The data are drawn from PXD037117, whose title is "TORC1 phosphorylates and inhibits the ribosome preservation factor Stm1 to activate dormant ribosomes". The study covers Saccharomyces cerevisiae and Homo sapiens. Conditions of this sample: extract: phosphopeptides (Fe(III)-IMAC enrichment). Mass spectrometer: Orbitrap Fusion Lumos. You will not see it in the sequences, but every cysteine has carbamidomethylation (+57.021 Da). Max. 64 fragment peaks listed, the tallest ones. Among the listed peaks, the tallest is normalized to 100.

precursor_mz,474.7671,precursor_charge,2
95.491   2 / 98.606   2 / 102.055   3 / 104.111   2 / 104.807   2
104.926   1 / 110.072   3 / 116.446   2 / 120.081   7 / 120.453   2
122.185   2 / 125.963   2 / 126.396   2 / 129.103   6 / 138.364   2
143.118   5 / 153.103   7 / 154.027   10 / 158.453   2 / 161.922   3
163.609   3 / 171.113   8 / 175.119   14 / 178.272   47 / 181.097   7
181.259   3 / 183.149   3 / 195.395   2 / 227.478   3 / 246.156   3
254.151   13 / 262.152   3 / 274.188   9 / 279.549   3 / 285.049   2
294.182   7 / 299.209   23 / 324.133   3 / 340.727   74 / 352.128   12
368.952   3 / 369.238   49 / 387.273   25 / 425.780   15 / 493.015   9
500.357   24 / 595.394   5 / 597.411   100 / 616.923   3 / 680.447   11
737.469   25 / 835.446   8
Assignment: LGT(+79.97)PLLVR (99%)
Modified residues: phosphorylation on T3 | Monoisotopic mass: 947.5205 Da | Mass error: -0.9 ppm | Intensity explained: 73% | Cleavages seen: 7 of 7 | Neutral mass: 947.520 Da | Residues whose order the peaks leave open: none
Identified fragments:
y1 175.119
y2 274.188
y3 387.273
y4 500.357
y5 597.411
y5++ 299.209
y7 835.446
b2 171.113
b3 352.128
y6-H3PO4 680.447
y6-H3PO4++ 340.727
y7-H3PO4 737.469
y7-H3PO4++ 369.238
b2-H2O 153.103
b3-H3PO4 254.151
a2 143.118
a3 324.133
parent-H3PO4++ 425.780